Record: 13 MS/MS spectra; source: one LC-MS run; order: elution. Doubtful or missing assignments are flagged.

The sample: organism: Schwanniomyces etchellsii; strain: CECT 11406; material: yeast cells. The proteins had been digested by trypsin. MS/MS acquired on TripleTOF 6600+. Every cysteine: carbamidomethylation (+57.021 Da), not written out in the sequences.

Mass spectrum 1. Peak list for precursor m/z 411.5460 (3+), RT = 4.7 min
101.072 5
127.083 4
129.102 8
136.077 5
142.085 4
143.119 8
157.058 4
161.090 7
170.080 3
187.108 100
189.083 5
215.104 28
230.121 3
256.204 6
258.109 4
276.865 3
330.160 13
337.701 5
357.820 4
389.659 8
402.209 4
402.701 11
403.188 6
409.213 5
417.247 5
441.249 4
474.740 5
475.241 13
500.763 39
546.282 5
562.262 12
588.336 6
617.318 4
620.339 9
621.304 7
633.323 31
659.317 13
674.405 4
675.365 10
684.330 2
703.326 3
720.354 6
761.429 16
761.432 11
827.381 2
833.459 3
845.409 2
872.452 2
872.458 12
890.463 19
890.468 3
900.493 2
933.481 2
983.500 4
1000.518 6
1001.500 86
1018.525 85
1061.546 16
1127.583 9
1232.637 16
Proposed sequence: DVQESGSNKLR 90%
Chemical formula: C49H85N17O20
Residues whose order the peaks leave open: D1-V2, G6-R11
Ion assignments:
101.072 5 Imm-Q
127.083 4 unassigned
129.102 8 unassigned
136.077 5 unassigned
142.085 4 unassigned
143.119 8 unassigned
157.058 4 unassigned
161.090 7 unassigned
170.080 3 unassigned
187.108 100 a2
189.083 5 unassigned
215.104 28 b2
230.121 3 unassigned
256.204 6 unassigned
258.109 4 QE internal
276.865 3 unassigned
330.160 13 unassigned
337.701 5 y6^2+
357.820 4 unassigned
389.659 8 unassigned
402.209 4 unassigned
402.701 11 unassigned
403.188 6 unassigned
409.213 5 unassigned
417.247 5 unassigned
441.249 4 unassigned
474.740 5 unassigned
475.241 13 unassigned
500.763 39 y9-18^2+
546.282 5 unassigned
562.262 12 unassigned
588.336 6 unassigned
617.318 4 unassigned
620.339 9 unassigned
621.304 7 unassigned
633.323 31 unassigned
659.317 13 unassigned
674.405 4 y6
675.365 10 unassigned
684.330 2 unassigned
703.326 3 unassigned
720.354 6 unassigned
761.429 16 y7
761.432 11 unassigned
827.381 2 unassigned
833.459 3 unassigned
845.409 2 unassigned
872.452 2 unassigned
872.458 12 y8-18
890.463 19 unassigned
890.468 3 y8
900.493 2 unassigned
933.481 2 unassigned
983.500 4 unassigned
1000.518 6 y9-18
1001.500 86 y9-17
1018.525 85 y9
1061.546 16 unassigned
1127.583 9 unassigned
1232.637 16 unassigned

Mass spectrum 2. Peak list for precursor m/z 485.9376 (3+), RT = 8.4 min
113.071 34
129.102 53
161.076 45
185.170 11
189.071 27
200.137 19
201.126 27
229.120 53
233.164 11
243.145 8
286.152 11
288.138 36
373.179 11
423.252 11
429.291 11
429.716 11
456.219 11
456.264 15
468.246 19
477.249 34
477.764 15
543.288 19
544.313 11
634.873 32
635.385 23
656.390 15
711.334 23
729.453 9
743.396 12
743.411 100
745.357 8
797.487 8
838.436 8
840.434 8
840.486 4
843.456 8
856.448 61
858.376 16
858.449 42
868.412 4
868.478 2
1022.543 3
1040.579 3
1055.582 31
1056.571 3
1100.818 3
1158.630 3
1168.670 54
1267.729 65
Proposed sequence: GMVLAKPSTVTSHK 90%
Chemical formula: C63H110N18O19S
Residues whose order the peaks leave open: G1-M2, A5-K6, P7-K14
Ion assignments:
113.071 34 unassigned
129.102 53 y1-18
161.076 45 a2
185.170 11 unassigned
189.071 27 b2
200.137 19 unassigned
201.126 27 unassigned
229.120 53 unassigned
233.164 11 unassigned
243.145 8 unassigned
286.152 11 unassigned
288.138 36 b3
373.179 11 unassigned
423.252 11 y12^3+
429.291 11 unassigned
429.716 11 unassigned
456.219 11 unassigned
456.264 15 unassigned
468.246 19 unassigned
477.249 34 unassigned
477.764 15 unassigned
543.288 19 unassigned
544.313 11 unassigned
634.873 32 unassigned
635.385 23 unassigned
656.390 15 unassigned
711.334 23 unassigned
729.453 9 unassigned
743.396 12 unassigned
743.411 100 unassigned
745.357 8 unassigned
797.487 8 unassigned
838.436 8 y8-18
840.434 8 unassigned
840.486 4 unassigned
843.456 8 unassigned
856.448 61 y8
858.376 16 unassigned
858.449 42 unassigned
868.412 4 unassigned
868.478 2 unassigned
1022.543 3 unassigned
1040.579 3 unassigned
1055.582 31 y10
1056.571 3 unassigned
1100.818 3 unassigned
1158.630 3 unassigned
1168.670 54 y11
1267.729 65 y12

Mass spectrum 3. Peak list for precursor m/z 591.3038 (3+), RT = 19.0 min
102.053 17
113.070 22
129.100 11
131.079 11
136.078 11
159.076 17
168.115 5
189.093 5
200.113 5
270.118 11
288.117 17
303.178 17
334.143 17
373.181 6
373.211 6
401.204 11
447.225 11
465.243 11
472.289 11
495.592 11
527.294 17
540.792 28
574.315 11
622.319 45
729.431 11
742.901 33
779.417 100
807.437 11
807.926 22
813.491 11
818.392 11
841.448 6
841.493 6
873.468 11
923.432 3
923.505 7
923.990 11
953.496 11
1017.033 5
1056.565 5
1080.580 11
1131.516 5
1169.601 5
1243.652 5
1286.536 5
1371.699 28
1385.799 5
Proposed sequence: ASELQYSTIPHLEQR 99%
Chemical formula: C77H122N22O26
Residues whose order the peaks leave open: A1-S2, S7-I9, P10-E13, Q14-R15
Ion assignments:
102.053 17 unassigned
113.070 22 unassigned
129.100 11 unassigned
131.079 11 a2
136.078 11 Imm-Y
159.076 17 b2
168.115 5 unassigned
189.093 5 unassigned
200.113 5 unassigned
270.118 11 unassigned
288.117 17 b3
303.178 17 y2
334.143 17 unassigned
373.181 6 unassigned
373.211 6 a4
401.204 11 b4
447.225 11 unassigned
465.243 11 unassigned
472.289 11 unassigned
495.592 11 unassigned
527.294 17 y4-18
540.792 28 y9^2+
574.315 11 unassigned
622.319 45 y10^2+
729.431 11 unassigned
742.901 33 y12^2+
779.417 100 y6
807.437 11 unassigned
807.926 22 unassigned
813.491 11 unassigned
818.392 11 unassigned
841.448 6 unassigned
841.493 6 unassigned
873.468 11 unassigned
923.432 3 unassigned
923.505 7 unassigned
923.990 11 unassigned
953.496 11 unassigned
1017.033 5 unassigned
1056.565 5 unassigned
1080.580 11 y9
1131.516 5 unassigned
1169.601 5 unassigned
1243.652 5 y10
1286.536 5 unassigned
1371.699 28 y11
1385.799 5 unassigned

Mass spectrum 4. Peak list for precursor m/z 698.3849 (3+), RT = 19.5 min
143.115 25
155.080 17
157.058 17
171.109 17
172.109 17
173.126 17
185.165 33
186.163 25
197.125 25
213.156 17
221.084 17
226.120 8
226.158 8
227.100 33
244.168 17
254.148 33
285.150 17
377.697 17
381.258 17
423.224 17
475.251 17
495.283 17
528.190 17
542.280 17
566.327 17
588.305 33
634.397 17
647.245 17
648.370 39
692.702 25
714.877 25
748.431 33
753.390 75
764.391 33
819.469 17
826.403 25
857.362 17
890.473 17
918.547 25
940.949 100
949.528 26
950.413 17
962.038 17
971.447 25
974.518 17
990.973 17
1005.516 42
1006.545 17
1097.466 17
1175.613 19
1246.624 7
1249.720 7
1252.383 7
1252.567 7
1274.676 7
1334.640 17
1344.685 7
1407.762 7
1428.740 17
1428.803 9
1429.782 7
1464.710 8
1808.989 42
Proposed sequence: AVNPALVPGVPEPVPPSHTSK 90%
Chemical formula: C95H153N25O28
Residues whose order the peaks leave open: A1-V2, P4-L6, P8-G9, P11-E12, P13-V14, P15-K21
Ion assignments:
143.115 25 a2
155.080 17 unassigned
157.058 17 unassigned
171.109 17 unassigned
172.109 17 unassigned
173.126 17 unassigned
185.165 33 unassigned
186.163 25 unassigned
197.125 25 unassigned
213.156 17 unassigned
221.084 17 unassigned
226.120 8 unassigned
226.158 8 unassigned
227.100 33 unassigned
244.168 17 unassigned
254.148 33 VPG internal
285.150 17 unassigned
377.697 17 unassigned
381.258 17 unassigned
423.224 17 VPEP internal
475.251 17 y9^2+
495.283 17 unassigned
528.190 17 unassigned
542.280 17 unassigned
566.327 17 b6
588.305 33 y11^2+
634.397 17 unassigned
647.245 17 unassigned
648.370 39 b7-17
692.702 25 parent-17^3+
714.877 25 y14^2+
748.431 33 unassigned
753.390 75 y7
764.391 33 unassigned
819.469 17 b9
826.403 25 unassigned
857.362 17 unassigned
890.473 17 unassigned
918.547 25 b10
940.949 100 unassigned
949.528 26 y9
950.413 17 unassigned
962.038 17 y19^2+
971.447 25 unassigned
974.518 17 unassigned
990.973 17 unassigned
1005.516 42 unassigned
1006.545 17 unassigned
1097.466 17 unassigned
1175.613 19 y11
1246.624 7 unassigned
1249.720 7 unassigned
1252.383 7 unassigned
1252.567 7 unassigned
1274.676 7 y12
1334.640 17 unassigned
1344.685 7 unassigned
1407.762 7 unassigned
1428.740 17 y14
1428.803 9 unassigned
1429.782 7 unassigned
1464.710 8 unassigned
1808.989 42 y18

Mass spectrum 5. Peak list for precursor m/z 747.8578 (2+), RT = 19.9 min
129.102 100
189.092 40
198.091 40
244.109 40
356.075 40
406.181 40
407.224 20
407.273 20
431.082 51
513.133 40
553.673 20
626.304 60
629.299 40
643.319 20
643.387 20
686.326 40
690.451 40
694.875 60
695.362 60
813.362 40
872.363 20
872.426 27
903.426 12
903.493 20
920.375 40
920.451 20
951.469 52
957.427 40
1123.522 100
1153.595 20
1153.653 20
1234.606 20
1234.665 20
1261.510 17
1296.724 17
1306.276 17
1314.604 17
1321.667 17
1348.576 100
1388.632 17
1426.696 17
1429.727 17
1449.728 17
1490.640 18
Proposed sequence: GWKEQMCEIVSK 90%
Chemical formula: C64H103N17O20S2
Residues whose order the peaks leave open: G1-W2, E4-Q5, M6-C7, E8-S11
Ion assignments:
129.102 100 y1-18
189.092 40 unassigned
198.091 40 unassigned
244.109 40 b2
356.075 40 unassigned
406.181 40 unassigned
407.224 20 unassigned
407.273 20 unassigned
431.082 51 unassigned
513.133 40 unassigned
553.673 20 unassigned
626.304 60 y10^2+
629.299 40 b5
643.319 20 unassigned
643.387 20 unassigned
686.326 40 unassigned
690.451 40 unassigned
694.875 60 unassigned
695.362 60 unassigned
813.362 40 unassigned
872.363 20 unassigned
872.426 27 unassigned
903.426 12 unassigned
903.493 20 unassigned
920.375 40 b7
920.451 20 unassigned
951.469 52 unassigned
957.427 40 unassigned
1123.522 100 y9
1153.595 20 unassigned
1153.653 20 unassigned
1234.606 20 unassigned
1234.665 20 unassigned
1261.510 17 unassigned
1296.724 17 unassigned
1306.276 17 unassigned
1314.604 17 unassigned
1321.667 17 unassigned
1348.576 100 b11
1388.632 17 unassigned
1426.696 17 unassigned
1429.727 17 unassigned
1449.728 17 unassigned
1490.640 18 unassigned

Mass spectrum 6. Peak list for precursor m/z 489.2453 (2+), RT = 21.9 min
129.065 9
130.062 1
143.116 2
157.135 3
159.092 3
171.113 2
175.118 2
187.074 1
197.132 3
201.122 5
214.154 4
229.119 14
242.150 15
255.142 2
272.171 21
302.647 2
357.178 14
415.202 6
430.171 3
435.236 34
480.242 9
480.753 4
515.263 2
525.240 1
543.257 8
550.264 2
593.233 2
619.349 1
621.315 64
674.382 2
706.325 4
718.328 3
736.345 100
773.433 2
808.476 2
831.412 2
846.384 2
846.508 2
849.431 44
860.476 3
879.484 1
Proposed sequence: GALDWYPR 99%
Chemical formula: C46H64N12O12
Residues whose order the peaks leave open: G1-A2
Ion assignments:
129.065 9 b2
130.062 1 unassigned
143.116 2 unassigned
157.135 3 unassigned
159.092 3 Imm-W
171.113 2 unassigned
175.118 2 y1
187.074 1 unassigned
197.132 3 unassigned
201.122 5 LD-28 internal
214.154 4 a3
229.119 14 LD internal
242.150 15 b3
255.142 2 y2-17
272.171 21 y2
302.647 2 y4-17^2+
357.178 14 b4
415.202 6 unassigned
430.171 3 unassigned
435.236 34 y3
480.242 9 parent-18^2+
480.753 4 unassigned
515.263 2 a5
525.240 1 b5-18
543.257 8 b5
550.264 2 unassigned
593.233 2 unassigned
619.349 1 unassigned
621.315 64 y4
674.382 2 unassigned
706.325 4 b6
718.328 3 y5-18
736.345 100 y5
773.433 2 unassigned
808.476 2 unassigned
831.412 2 y6-18
846.384 2 unassigned
846.508 2 unassigned
849.431 44 y6
860.476 3 unassigned
879.484 1 unassigned

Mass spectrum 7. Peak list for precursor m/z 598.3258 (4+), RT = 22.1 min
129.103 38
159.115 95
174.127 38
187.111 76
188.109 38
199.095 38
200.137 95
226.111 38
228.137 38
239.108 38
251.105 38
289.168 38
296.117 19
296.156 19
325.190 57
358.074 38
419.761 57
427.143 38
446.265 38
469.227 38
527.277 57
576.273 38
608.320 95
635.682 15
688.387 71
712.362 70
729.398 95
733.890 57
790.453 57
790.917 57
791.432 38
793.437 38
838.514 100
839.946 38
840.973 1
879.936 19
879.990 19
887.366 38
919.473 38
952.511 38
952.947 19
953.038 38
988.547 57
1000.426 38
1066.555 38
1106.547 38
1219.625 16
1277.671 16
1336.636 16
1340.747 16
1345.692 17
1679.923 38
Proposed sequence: SVQTAPQVLFTHNEPPLDIRK 90%
Chemical formula: C107H172N30O32
Residues whose order the peaks leave open: S1-Q7, V8-L9, F10-E14, P15-K21
Ion assignments:
129.103 38 y1-18
159.115 95 a2
174.127 38 unassigned
187.111 76 unassigned
188.109 38 unassigned
199.095 38 unassigned
200.137 95 y3-17^2+
226.111 38 unassigned
228.137 38 unassigned
239.108 38 unassigned
251.105 38 unassigned
289.168 38 unassigned
296.117 19 unassigned
296.156 19 unassigned
325.190 57 unassigned
358.074 38 unassigned
419.761 57 y7^2+
427.143 38 unassigned
446.265 38 unassigned
469.227 38 unassigned
527.277 57 unassigned
576.273 38 unassigned
608.320 95 unassigned
635.682 15 unassigned
688.387 71 unassigned
712.362 70 b7
729.398 95 unassigned
733.890 57 y12^2+
790.453 57 unassigned
790.917 57 unassigned
791.432 38 unassigned
793.437 38 unassigned
838.514 100 y7
839.946 38 unassigned
840.973 1 unassigned
879.936 19 unassigned
879.990 19 unassigned
887.366 38 unassigned
919.473 38 unassigned
952.511 38 unassigned
952.947 19 unassigned
953.038 38 unassigned
988.547 57 unassigned
1000.426 38 unassigned
1066.555 38 unassigned
1106.547 38 unassigned
1219.625 16 unassigned
1277.671 16 unassigned
1336.636 16 unassigned
1340.747 16 unassigned
1345.692 17 unassigned
1679.923 38 unassigned

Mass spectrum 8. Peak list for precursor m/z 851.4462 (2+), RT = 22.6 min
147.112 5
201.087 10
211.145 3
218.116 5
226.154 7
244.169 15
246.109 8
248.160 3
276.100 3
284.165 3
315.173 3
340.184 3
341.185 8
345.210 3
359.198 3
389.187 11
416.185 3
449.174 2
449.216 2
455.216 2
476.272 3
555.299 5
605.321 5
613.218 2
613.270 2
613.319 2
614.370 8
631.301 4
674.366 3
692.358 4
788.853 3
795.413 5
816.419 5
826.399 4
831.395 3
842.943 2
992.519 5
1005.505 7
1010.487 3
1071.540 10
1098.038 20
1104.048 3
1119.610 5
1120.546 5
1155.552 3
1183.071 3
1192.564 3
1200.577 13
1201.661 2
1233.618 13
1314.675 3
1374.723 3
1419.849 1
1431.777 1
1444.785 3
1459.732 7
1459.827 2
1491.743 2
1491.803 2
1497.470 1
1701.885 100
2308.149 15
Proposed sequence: LPEGWKDALPSYTPK 90%
Chemical formula: C80H120N18O23
Residues whose order the peaks leave open: L1-P2, G4-W5, K6-D7, A8-L9, P10-Y12
Ion assignments:
147.112 5 y1
201.087 10 unassigned
211.145 3 b2
218.116 5 unassigned
226.154 7 y2-18
244.169 15 y2
246.109 8 unassigned
248.160 3 unassigned
276.100 3 unassigned
284.165 3 unassigned
315.173 3 unassigned
340.184 3 b3
341.185 8 unassigned
345.210 3 y3
359.198 3 unassigned
389.187 11 unassigned
416.185 3 unassigned
449.174 2 unassigned
449.216 2 unassigned
455.216 2 unassigned
476.272 3 unassigned
555.299 5 unassigned
605.321 5 unassigned
613.218 2 unassigned
613.270 2 unassigned
613.319 2 unassigned
614.370 8 unassigned
631.301 4 unassigned
674.366 3 unassigned
692.358 4 y6
788.853 3 unassigned
795.413 5 unassigned
816.419 5 unassigned
826.399 4 b7
831.395 3 unassigned
842.943 2 parent-17^2+
992.519 5 b9-18
1005.505 7 unassigned
1010.487 3 unassigned
1071.540 10 unassigned
1098.038 20 unassigned
1104.048 3 unassigned
1119.610 5 y10
1120.546 5 unassigned
1155.552 3 unassigned
1183.071 3 unassigned
1192.564 3 unassigned
1200.577 13 unassigned
1201.661 2 unassigned
1233.618 13 unassigned
1314.675 3 unassigned
1374.723 3 unassigned
1419.849 1 unassigned
1431.777 1 unassigned
1444.785 3 unassigned
1459.732 7 unassigned
1459.827 2 unassigned
1491.743 2 y13
1491.803 2 unassigned
1497.470 1 unassigned
1701.885 100 parent
2308.149 15 unassigned

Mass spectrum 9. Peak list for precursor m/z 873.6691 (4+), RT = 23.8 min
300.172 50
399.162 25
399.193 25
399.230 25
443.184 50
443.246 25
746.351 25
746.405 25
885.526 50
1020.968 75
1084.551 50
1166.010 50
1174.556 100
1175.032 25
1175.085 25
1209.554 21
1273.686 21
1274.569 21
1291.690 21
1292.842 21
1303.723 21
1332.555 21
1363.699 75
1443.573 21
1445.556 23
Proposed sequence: TSAKPSTIVCVFCGSSFGNKPGYANDATELGQK 60%
Ion assignments:
300.172 50 unassigned
399.162 25 unassigned
399.193 25 unassigned
399.230 25 unassigned
443.184 50 unassigned
443.246 25 unassigned
746.351 25 b14-17^2+
746.405 25 y7
885.526 50 unassigned
1020.968 75 y20^2+
1084.551 50 unassigned
1166.010 50 y22-17^2+
1174.556 100 y22^2+
1175.032 25 unassigned
1175.085 25 unassigned
1209.554 21 y11
1273.686 21 unassigned
1274.569 21 unassigned
1291.690 21 b12
1292.842 21 unassigned
1303.723 21 unassigned
1332.555 21 unassigned
1363.699 75 unassigned
1443.573 21 unassigned
1445.556 23 unassigned

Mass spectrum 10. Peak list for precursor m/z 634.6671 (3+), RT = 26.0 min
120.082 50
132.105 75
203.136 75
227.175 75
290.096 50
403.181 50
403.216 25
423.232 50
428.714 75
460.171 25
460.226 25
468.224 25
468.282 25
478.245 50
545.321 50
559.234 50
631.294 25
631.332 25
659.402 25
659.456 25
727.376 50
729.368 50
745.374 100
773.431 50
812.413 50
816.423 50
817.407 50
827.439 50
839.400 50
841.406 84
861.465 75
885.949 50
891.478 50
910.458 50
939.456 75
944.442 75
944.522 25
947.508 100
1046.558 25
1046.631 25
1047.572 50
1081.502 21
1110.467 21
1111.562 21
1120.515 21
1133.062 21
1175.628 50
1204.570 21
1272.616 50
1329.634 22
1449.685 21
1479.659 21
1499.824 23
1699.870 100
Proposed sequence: QNKDGIAEVSSDLKDVAL 90%
Chemical formula: C80H136N22O31
Residues whose order the peaks leave open: Q1-A7, D12-L13, K14-V16
Ion assignments:
120.082 50 unassigned
132.105 75 unassigned
203.136 75 y2
227.175 75 unassigned
290.096 50 unassigned
403.181 50 EVSS internal
403.216 25 unassigned
423.232 50 unassigned
428.714 75 b8^2+
460.171 25 unassigned
460.226 25 unassigned
468.224 25 b4-18
468.282 25 unassigned
478.245 50 b9^2+
545.321 50 y5
559.234 50 unassigned
631.294 25 unassigned
631.332 25 unassigned
659.402 25 unassigned
659.456 25 unassigned
727.376 50 b7
729.368 50 unassigned
745.374 100 unassigned
773.431 50 y7
812.413 50 unassigned
816.423 50 unassigned
817.407 50 unassigned
827.439 50 unassigned
839.400 50 b8-17
841.406 84 unassigned
861.465 75 unassigned
885.949 50 b17^2+
891.478 50 unassigned
910.458 50 unassigned
939.456 75 unassigned
944.442 75 unassigned
944.522 25 unassigned
947.508 100 y9
1046.558 25 y10
1046.631 25 unassigned
1047.572 50 unassigned
1081.502 21 unassigned
1110.467 21 unassigned
1111.562 21 unassigned
1120.515 21 unassigned
1133.062 21 unassigned
1175.628 50 y11
1204.570 21 unassigned
1272.616 50 unassigned
1329.634 22 unassigned
1449.685 21 unassigned
1479.659 21 unassigned
1499.824 23 unassigned
1699.870 100 b16

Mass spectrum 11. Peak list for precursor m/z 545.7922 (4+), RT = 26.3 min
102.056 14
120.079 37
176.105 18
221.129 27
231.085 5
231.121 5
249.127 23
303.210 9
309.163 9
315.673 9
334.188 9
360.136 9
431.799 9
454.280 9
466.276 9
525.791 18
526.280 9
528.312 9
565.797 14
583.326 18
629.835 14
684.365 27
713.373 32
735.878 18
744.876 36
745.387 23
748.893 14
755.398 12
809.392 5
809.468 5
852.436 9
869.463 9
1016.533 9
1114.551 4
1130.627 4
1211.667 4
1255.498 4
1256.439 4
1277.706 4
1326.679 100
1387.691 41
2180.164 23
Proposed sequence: TRDINSHLLFEVATEVAHK 90%
Chemical formula: C96H154N28O30
Residues whose order the peaks leave open: T1-L9, F10-E11, V16-K19
Ion assignments:
102.056 14 Imm-E
120.079 37 Imm-F
176.105 18 unassigned
221.129 27 unassigned
231.085 5 unassigned
231.121 5 unassigned
249.127 23 unassigned
303.210 9 unassigned
309.163 9 unassigned
315.673 9 unassigned
334.188 9 unassigned
360.136 9 unassigned
431.799 9 unassigned
454.280 9 y4
466.276 9 unassigned
525.791 18 b9^2+
526.280 9 unassigned
528.312 9 unassigned
565.797 14 y10^2+
583.326 18 y5
629.835 14 unassigned
684.365 27 y6
713.373 32 b12^2+
735.878 18 unassigned
744.876 36 unassigned
745.387 23 unassigned
748.893 14 b13^2+
755.398 12 y7
809.392 5 unassigned
809.468 5 unassigned
852.436 9 unassigned
869.463 9 unassigned
1016.533 9 unassigned
1114.551 4 unassigned
1130.627 4 unassigned
1211.667 4 unassigned
1255.498 4 unassigned
1256.439 4 unassigned
1277.706 4 unassigned
1326.679 100 b11
1387.691 41 unassigned
2180.164 23 unassigned

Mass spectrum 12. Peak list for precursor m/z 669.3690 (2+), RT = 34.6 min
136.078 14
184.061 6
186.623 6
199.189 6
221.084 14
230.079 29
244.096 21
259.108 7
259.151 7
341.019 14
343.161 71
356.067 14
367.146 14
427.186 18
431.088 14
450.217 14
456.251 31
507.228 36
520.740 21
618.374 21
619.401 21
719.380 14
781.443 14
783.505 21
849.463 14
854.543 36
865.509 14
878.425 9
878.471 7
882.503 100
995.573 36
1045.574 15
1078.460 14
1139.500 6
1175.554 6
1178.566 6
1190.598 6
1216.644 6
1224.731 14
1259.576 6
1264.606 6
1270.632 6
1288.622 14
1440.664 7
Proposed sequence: NDLITYLVSATK 90%
Chemical formula: C60H100N14O20
Residues whose order the peaks leave open: N1-D2, L7-K12
Ion assignments:
136.078 14 Imm-Y
184.061 6 unassigned
186.623 6 unassigned
199.189 6 unassigned
221.084 14 unassigned
230.079 29 b2
244.096 21 unassigned
259.108 7 unassigned
259.151 7 unassigned
341.019 14 unassigned
343.161 71 b3
356.067 14 unassigned
367.146 14 unassigned
427.186 18 unassigned
431.088 14 unassigned
450.217 14 unassigned
456.251 31 b4
507.228 36 unassigned
520.740 21 unassigned
618.374 21 y6
619.401 21 unassigned
719.380 14 unassigned
781.443 14 y7
783.505 21 unassigned
849.463 14 unassigned
854.543 36 unassigned
865.509 14 unassigned
878.425 9 unassigned
878.471 7 unassigned
882.503 100 y8
995.573 36 y9
1045.574 15 unassigned
1078.460 14 unassigned
1139.500 6 unassigned
1175.554 6 unassigned
1178.566 6 unassigned
1190.598 6 unassigned
1216.644 6 unassigned
1224.731 14 unassigned
1259.576 6 unassigned
1264.606 6 unassigned
1270.632 6 unassigned
1288.622 14 unassigned
1440.664 7 unassigned

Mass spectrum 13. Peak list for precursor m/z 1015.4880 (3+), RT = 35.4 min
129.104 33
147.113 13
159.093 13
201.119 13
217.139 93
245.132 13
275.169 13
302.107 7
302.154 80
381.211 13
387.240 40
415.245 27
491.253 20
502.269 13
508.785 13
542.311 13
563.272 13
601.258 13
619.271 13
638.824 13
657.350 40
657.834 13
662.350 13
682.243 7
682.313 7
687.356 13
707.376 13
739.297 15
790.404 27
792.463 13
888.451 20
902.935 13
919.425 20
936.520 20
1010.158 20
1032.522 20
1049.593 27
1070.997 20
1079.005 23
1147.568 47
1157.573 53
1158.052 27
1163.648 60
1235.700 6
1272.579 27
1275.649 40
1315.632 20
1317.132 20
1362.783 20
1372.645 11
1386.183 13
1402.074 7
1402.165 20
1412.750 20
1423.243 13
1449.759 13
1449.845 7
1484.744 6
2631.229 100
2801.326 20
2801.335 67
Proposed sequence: MIGLSTEGVESHNDWIKDIEEVATDGAK 90%
Chemical formula: C130H206N34O48S
Residues whose order the peaks leave open: M1-I2, T6-V9, E10-I16, E21-A23, T24-D25, G26-A27
Ion assignments:
129.104 33 unassigned
147.113 13 y1
159.093 13 Imm-W
201.119 13 unassigned
217.139 93 a2
245.132 13 b2
275.169 13 y3
302.107 7 unassigned
302.154 80 b3
381.211 13 unassigned
387.240 40 a4
415.245 27 b4
491.253 20 y5
502.269 13 b5
508.785 13 unassigned
542.311 13 unassigned
563.272 13 unassigned
601.258 13 unassigned
619.271 13 unassigned
638.824 13 unassigned
657.350 40 unassigned
657.834 13 unassigned
662.350 13 unassigned
682.243 7 unassigned
682.313 7 unassigned
687.356 13 unassigned
707.376 13 unassigned
739.297 15 unassigned
790.404 27 y8
792.463 13 unassigned
888.451 20 b9
902.935 13 unassigned
919.425 20 y9
936.520 20 unassigned
1010.158 20 unassigned
1032.522 20 y10
1049.593 27 unassigned
1070.997 20 unassigned
1079.005 23 y19^2+
1147.568 47 y11
1157.573 53 unassigned
1158.052 27 unassigned
1163.648 60 unassigned
1235.700 6 unassigned
1272.579 27 unassigned
1275.649 40 y12
1315.632 20 y24^2+
1317.132 20 unassigned
1362.783 20 unassigned
1372.645 11 unassigned
1386.183 13 unassigned
1402.074 7 unassigned
1402.165 20 unassigned
1412.750 20 unassigned
1423.243 13 unassigned
1449.759 13 unassigned
1449.845 7 unassigned
1484.744 6 unassigned
2631.229 100 unassigned
2801.326 20 unassigned
2801.335 67 unassigned